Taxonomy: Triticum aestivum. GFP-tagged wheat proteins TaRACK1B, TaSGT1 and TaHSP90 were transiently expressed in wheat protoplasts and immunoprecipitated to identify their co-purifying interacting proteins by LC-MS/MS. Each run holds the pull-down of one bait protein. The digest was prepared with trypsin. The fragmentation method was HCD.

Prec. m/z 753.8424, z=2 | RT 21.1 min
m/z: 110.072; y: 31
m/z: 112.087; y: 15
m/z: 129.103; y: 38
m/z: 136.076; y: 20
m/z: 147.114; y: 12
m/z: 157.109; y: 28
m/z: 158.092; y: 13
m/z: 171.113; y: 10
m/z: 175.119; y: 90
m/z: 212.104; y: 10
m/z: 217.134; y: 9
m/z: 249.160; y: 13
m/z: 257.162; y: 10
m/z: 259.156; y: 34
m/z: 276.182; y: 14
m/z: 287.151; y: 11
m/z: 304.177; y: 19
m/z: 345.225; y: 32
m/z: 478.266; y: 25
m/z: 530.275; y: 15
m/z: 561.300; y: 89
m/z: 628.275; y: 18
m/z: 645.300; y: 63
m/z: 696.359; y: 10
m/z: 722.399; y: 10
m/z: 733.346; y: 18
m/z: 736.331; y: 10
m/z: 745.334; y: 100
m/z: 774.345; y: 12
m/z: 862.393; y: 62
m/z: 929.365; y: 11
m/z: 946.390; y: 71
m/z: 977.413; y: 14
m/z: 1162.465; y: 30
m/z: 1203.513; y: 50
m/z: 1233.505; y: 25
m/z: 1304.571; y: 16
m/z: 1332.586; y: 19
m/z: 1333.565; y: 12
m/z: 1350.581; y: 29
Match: RFPEDEGDSEAVR, 0.99
Mods: none; Molecular formula: C62H95N19O25; Theoretical neutral mass: 1505.6746 Da; Matched intensity: 77%; Backbone bonds with an ion: 9 of 12
Fragment assignments: 112.09: imm. R-NH3 | 157.11: y1-H2O | 158.09: y1-NH3 | 171.11: internal-AV | 175.12: y1 | 257.16: y2-NH3 | 276.18: a2 | 287.15: b2-NH3 | 304.18: b2 | 345.23: y3 | 530.28: b4 | 561.30: y5 | 628.28: b5-NH3 | 645.30: b5 | 733.35: y7 | 745.33: parent-NH3++ | 774.35: b6 | 862.39: y8 | 929.37: b8-NH3 | 946.39: b8 | 977.41: y9 | 1162.47: b10 | 1203.51: y11 | 1233.51: b11 | 1333.57: y12-NH3 | 1350.58: y12